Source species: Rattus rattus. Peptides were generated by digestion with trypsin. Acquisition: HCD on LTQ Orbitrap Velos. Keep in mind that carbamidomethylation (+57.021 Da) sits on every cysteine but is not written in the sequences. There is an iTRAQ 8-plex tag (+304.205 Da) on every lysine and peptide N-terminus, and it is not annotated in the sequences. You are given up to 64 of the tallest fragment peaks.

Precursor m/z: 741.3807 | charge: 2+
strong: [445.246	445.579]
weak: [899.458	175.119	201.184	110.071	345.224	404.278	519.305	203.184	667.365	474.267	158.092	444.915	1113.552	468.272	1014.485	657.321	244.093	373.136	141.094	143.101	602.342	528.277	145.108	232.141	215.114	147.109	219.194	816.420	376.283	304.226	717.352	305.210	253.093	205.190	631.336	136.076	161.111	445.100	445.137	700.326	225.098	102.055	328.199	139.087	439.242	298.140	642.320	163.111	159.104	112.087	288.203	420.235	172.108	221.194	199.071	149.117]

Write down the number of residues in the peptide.
The peptide is 10 residues long.

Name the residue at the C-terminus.
Arginine [R].

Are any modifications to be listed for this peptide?
Yes, namely oxidation on M3.

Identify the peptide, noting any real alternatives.
VDM[Oxidation]VNEEIGR
Confidence: 0.99

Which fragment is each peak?
175.119 = y1 +R, 232.141 = y2 +G, 345.224 = y3 +I, 474.267 = y4 +E, 717.352 = y6 +NE, 816.420 = y7 +V, 404.278 = b1 +V, 519.305 = b2 +D, 158.092 = y1-NH3, 215.114 = y2-NH3, 328.199 = y3-NH3, 700.326 = y6-NH3, 899.458 = y8-CH4SO, 1014.485 = y9-CH4SO, 602.342 = b3-CH4SO, 376.283 = a1, 102.055 = E immonium, 112.087 = R-NH3 immonium, 305.210 = intact tag

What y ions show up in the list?
y1, y2, y3, y4, y6 and y7.

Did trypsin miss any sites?
Missed cleavages: none.

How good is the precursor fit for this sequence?
The theoretical m/z is 741.3822, which gives an error of -2.0 ppm.

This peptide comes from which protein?
Elongation factor-like GTPase 1 (Efl1, A6JCK4, Rattus norvegicus), residues 702 to 711.